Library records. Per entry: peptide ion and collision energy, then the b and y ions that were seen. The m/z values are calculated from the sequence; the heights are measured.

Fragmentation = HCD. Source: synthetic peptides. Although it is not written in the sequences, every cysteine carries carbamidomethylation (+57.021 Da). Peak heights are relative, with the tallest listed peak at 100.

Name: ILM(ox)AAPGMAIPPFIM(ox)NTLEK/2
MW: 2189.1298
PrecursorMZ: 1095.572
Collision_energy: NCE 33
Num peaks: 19
147.113 6 y1
227.175 12 b2
374.211 29 b3
389.239 2 y3
445.248 21 b4
516.285 15 b5
603.315 5 y10^2
604.330 8 y5
751.365 8 y6
801.400 7 b8
864.450 3 y7
872.437 3 b9
873.452 3 y16^2
985.521 3 b10
1108.571 8 y9
1205.623 100 y10
1318.708 6 y11
1520.785 2 y13
1674.859 22 y15

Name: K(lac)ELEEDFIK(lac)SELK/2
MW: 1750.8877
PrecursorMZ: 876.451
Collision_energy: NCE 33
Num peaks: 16
147.113 50 y1
260.197 15 y2
330.166 100 b2
389.239 7 y3
443.250 40 b3
476.271 36 y4
572.293 6 b4
676.388 45 y5
789.472 14 y6
816.362 7 b6
936.540 15 y7
1051.567 23 y8
1180.610 33 y9
1309.652 27 y10
1422.736 32 y11
1551.779 9 y12

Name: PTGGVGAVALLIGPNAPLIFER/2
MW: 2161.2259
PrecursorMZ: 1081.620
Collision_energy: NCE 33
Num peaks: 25
175.119 16 y1
199.108 11 b2
256.129 6 b3
304.162 2 y2
313.151 25 b4
412.219 20 b5
451.230 14 y3
469.241 5 b6
540.278 27 b7
564.314 4 y4
639.346 19 b8
710.383 15 b9
774.451 13 y6
823.467 13 b10
845.488 5 y7
936.551 9 b11
1056.584 36 y9
1113.605 100 y10
1226.689 57 y11
1339.773 42 y12
1452.857 28 y13
1523.894 49 y14
1622.963 20 y15
1694.000 3 y16
1751.021 19 y17

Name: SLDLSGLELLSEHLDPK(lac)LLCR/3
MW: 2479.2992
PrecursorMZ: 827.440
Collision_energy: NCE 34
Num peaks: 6
175.119 34 y1
201.123 94 b2
316.150 100 b3
429.234 12 b4
429.747 6 y6^2
983.027 7 y16^2

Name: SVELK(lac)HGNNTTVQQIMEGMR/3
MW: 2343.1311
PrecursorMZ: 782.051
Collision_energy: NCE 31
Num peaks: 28
175.119 100 y1
187.108 63 b2
316.150 40 b3
363.181 47 y3
429.234 38 b4
492.223 51 y4
526.262 35 b9^2
576.786 11 b10^2
596.794 4 y10^2
623.264 87 y5
627.310 30 b11^2
629.350 30 b5
647.318 11 y11^2
704.340 12 y12^2
736.348 54 y6
823.431 25 b7
858.401 4 y15^2
864.407 84 y7
937.474 12 b8
991.486 2 b17^2
992.465 75 y8
1015.001 5 y17^2
1051.517 32 b9
1091.534 24 y9
1152.564 8 b10
1192.581 23 y10
1253.612 14 b11
1352.680 14 b12